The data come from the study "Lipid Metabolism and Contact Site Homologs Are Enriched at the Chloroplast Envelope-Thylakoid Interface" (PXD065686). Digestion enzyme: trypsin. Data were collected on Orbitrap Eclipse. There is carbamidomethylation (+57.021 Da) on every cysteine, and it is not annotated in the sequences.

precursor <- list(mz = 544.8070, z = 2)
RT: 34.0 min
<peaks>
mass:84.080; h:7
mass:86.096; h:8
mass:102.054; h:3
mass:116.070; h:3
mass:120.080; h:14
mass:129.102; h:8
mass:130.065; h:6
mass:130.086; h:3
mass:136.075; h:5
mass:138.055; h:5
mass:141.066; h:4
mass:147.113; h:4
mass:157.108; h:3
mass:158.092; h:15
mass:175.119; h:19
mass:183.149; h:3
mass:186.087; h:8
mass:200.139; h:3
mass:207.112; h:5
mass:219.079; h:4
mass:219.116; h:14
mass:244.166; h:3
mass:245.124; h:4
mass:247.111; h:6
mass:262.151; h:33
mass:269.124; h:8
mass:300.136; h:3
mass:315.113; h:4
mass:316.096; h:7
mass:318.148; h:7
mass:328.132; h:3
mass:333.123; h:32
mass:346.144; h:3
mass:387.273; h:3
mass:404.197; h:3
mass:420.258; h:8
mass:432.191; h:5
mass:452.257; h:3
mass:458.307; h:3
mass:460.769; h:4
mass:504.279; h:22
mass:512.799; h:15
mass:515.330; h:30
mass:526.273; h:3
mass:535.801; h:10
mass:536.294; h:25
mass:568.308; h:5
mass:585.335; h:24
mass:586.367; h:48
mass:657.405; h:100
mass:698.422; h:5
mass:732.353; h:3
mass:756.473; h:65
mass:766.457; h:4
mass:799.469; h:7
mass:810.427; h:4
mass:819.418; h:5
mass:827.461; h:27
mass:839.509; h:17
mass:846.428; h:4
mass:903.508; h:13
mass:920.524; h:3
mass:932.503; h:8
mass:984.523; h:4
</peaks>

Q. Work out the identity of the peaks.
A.
262.151 → y2
827.461 → b7
536.294 → precursor-NH3^2
585.335 → b5
504.279 → y4
175.119 → y1
158.092 → y1-NH3
535.801 → precursor-H2O^2
932.503 → y8
86.096 → immonium L/I
799.469 → a7
698.422 → b6
819.418 → y7
568.308 → b5-NH3
245.124 → y2-NH3
810.427 → b7-NH3
102.054 → immonium E
157.108 → y1-H2O

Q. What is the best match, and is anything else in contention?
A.
1. RLLSDLESR	almost certain, 99%
Likely interfering peptide: NAM[+15.9949]VAAGALVR, 2+, precursor 544.80. Ions: b2 186.087, b3 333.123, y3 387.273, b4 432.191, y4 458.307, y5 515.330, y6 586.367, y7 657.405, y8 756.473, y9 903.508